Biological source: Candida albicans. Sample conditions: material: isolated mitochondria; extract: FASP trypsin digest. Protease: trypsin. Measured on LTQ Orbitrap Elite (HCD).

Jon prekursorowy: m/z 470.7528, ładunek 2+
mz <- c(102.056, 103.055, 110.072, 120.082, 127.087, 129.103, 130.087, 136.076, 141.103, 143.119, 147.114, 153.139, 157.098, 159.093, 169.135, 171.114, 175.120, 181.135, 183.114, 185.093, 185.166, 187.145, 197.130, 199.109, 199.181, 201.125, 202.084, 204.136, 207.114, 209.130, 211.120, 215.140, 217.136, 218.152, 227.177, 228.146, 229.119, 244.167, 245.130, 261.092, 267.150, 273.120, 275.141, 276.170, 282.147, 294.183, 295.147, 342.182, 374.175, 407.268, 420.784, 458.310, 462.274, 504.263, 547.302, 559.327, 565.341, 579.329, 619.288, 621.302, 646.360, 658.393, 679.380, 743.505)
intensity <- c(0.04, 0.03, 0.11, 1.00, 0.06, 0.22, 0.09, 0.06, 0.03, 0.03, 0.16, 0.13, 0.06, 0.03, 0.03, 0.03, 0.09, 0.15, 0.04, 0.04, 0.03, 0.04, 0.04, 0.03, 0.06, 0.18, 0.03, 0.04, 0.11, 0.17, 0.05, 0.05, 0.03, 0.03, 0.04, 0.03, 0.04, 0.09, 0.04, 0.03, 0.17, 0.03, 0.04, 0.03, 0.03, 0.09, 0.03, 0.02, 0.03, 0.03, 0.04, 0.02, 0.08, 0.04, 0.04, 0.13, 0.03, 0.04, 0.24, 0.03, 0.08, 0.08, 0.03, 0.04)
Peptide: FFSPPFAK (confident, 99%)
Chemical formula: C49H65N9O10; Error: +6.0 ppm; Explained intensity: 44%; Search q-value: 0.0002
What each peak is: 120.082 is F immonium; 129.103 is y1-H2O; 130.087 is y1-NH3; 147.114 is y1; 201.125 is y2-NH3; 218.152 is y2; 267.150 is a2; 282.147 is SPP internal; 295.147 is b2; 342.182 is PPF internal; 462.274 is y4; 559.327 is y5; 646.360 is y6
Looks chimeric with: ARFEDINSALFK (3+), giving 228.146 is b2; 294.183 is y2; 407.268 is y3; 504.263 is b4; 565.341 is y5; 619.288 is b5; 679.380 is y6